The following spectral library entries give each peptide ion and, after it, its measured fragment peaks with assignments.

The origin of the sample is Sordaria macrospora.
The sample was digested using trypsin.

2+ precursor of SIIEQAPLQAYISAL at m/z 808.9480
119.050 = 48
120.081 = 139
126.448 = 55
126.477 = 60
126.488 = 56
129.102 = 55
131.082 = 271 [internal SA-CO]
132.102 = 155 [y1+]
136.076 = 999 [imm Y]
159.077 = 426 [internal SA]
159.113 = 45
173.128 = 305 [a2+]
175.119 = 50
183.115 = 55 [b2-H2O+]
200.102 = 69 [internal QA]
201.124 = 406 [b2+]
203.139 = 175 [y2+]
211.145 = 47 [internal PL]
235.108 = 86 [internal AY]
243.134 = 171 [internal IE]
244.167 = 138
249.162 = 46
254.151 = 59
258.109 = 58 [internal EQ]
272.161 = 60 [y3-H2O+]
290.172 = 58 [y3+]
296.197 = 48 [b3-H2O+]
314.208 = 135 [b3+]
329.144 = 56 [internal EQA]
339.202 = 342 [internal PLQ]
346.176 = 78
360.155 = 47
371.193 = 157 [internal IEQ]
410.240 = 344 [internal QAPL]
415.260 = 49
442.229 = 59 [internal IEQA]
443.251 = 127 [b4+]
481.279 = 67
490.777 = 66
511.256 = 57
526.292 = 54
545.306 = 72
550.298 = 45
571.308 = 76 [b5+]
573.301 = 234 [internal PLQAY]
577.266 = 47
592.312 = 79
624.336 = 158 [b6-H2O+]
625.316 = 54 [b6-NH3+]
642.345 = 403 [b6+]
658.385 = 151
672.324 = 49
686.384 = 241 [internal PLQAYI]
738.378 = 79
773.424 = 102
851.449 = 143
901.447 = 56
975.537 = 111
980.541 = 170 [b9+]
1020.521 = 72
1033.571 = 84 [b10-H2O+]
1034.547 = 63 [b10-NH3+]
1051.582 = 568 [b10+]
1214.628 = 185 [b11+]
Est. probability: 99%

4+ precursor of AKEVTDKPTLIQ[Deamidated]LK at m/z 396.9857
120.081 = 101
128.107 = 36
129.102 = 999 [y1-H2O+]
130.086 = 269 [y1-NH3+]
136.076 = 67
147.113 = 473 [y1+]
155.118 = 38
171.112 = 29
173.092 = 23
173.128 = 644
175.119 = 23
181.097 = 58
183.112 = 45 [b2-NH3+]
197.129 = 62
197.165 = 22
199.108 = 39
200.140 = 176 [b2+]
200.631 = 56
201.087 = 35
201.123 = 78
215.139 = 137
218.149 = 35
242.186 = 57 [y2-H2O+]
243.134 = 146
244.130 = 28
260.197 = 376 [y2+]
286.138 = 37
294.182 = 47 [internal PTL-H2O]
311.171 = 47 [b3-H2O+]
312.191 = 37 [internal PTL]
327.202 = 32 [internal KPT]
329.181 = 101 [b3+]
330.166 = 36 [internal EVT]
331.233 = 39
357.213 = 23 [internal KEV]
371.229 = 578 [y3-H2O+]
385.208 = 92
389.239 = 201 [y3+]
400.255 = 33 [a4+]
428.250 = 144 [b4+]
440.290 = 32 [internal KPTL]
451.229 = 66
452.223 = 25
476.757 = 33 [b9-H2O++]
494.786 = 61
502.325 = 328 [y4+]
511.282 = 40 [b5-H2O+]
525.269 = 31
529.296 = 76 [b5+]
543.278 = 89
547.308 = 112
636.330 = 80
638.346 = 26
640.323 = 23
644.324 = 94 [b6+]
656.359 = 112
675.403 = 87
753.379 = 25
771.393 = 22
772.417 = 52 [b7+]
788.482 = 46
813.506 = 116 [y7+]
885.491 = 32
970.549 = 141
Est. probability: 99%

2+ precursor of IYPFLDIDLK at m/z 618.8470
86.093 = 738
101.072 = 19
120.081 = 190 [imm F]
126.464 = 19
126.474 = 19
126.496 = 31
126.521 = 19
129.102 = 161 [y1-H2O+]
130.086 = 43 [y1-NH3+]
136.076 = 808 [imm Y]
141.103 = 17
147.113 = 147 [y1+]
155.760 = 18
159.113 = 18
175.119 = 19
183.150 = 25
198.462 = 69
202.082 = 69
207.114 = 20
217.133 = 434 [internal PF-CO]
229.117 = 53 [internal LD]
233.163 = 29
242.185 = 42 [y2-H2O+]
245.129 = 345 [internal PF]
249.159 = 886 [a2+]
255.982 = 20
260.196 = 513 [y2+]
261.162 = 29
277.154 = 166 [b2+]
344.146 = 44 [internal DID]
358.212 = 100 [internal PFL]
360.150 = 23
375.223 = 94 [y3+]
376.184 = 25 [internal FLD]
412.233 = 24
444.236 = 37
457.227 = 89 [internal LDID]
473.240 = 368 [internal PFLD]
480.773 = 527 [y8++]
488.305 = 155 [y4+]
489.786 = 27
558.333 = 47
562.303 = 24 [y9++]
586.320 = 102 [internal PFLDI]
588.268 = 27
603.336 = 193 [y5+]
604.288 = 36
685.417 = 63
701.351 = 441 [internal PFLDID]
716.417 = 600 [y6+]
721.380 = 32
782.474 = 189
786.444 = 37
814.430 = 49
863.488 = 546 [y7+]
960.539 = 999 [y8+]
Est. probability: 99%

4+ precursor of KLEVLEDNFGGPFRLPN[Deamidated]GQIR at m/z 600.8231
175.119 = 56 [y1+]
187.108 = 21
197.165 = 11
215.138 = 16 [internal LE-CO]
217.134 = 15
227.066 = 17
229.118 = 11 [internal EV]
230.077 = 26 [internal DN]
243.133 = 39 [internal LE]
271.176 = 17 [y2-NH3+]
341.108 = 11
342.202 = 30 [internal LEV]
353.220 = 19 [b3-H2O+]
371.228 = 32 [b3+]
384.203 = 21
400.225 = 21 [y10+++]
456.248 = 11 [y4-NH3+]
458.256 = 33
470.296 = 68 [b4+]
472.205 = 12 [internal LEDN]
473.283 = 265 [y4+]
515.269 = 33
555.384 = 11 [a5+]
583.384 = 71 [b5+]
588.308 = 96 [y5+]
657.361 = 14
685.359 = 123 [y6+]
712.424 = 60 [b6+]
726.387 = 22 [internal PFRLPN[Deamidated]]
783.409 = 36
787.911 = 11
798.444 = 17 [y7+]
809.441 = 27 [b7-H2O+]
827.452 = 101 [b7+]
840.433 = 129
923.476 = 20 [b8-H2O+]
924.475 = 64 [b8-NH3+]
941.494 = 240 [b8+]
987.492 = 11
1101.608 = 56 [y9+]
1198.666 = 258 [y10+]
1255.692 = 326 [y11+]
1312.710 = 999 [y12+]
1459.775 = 89 [y13+]
Est. probability: 99%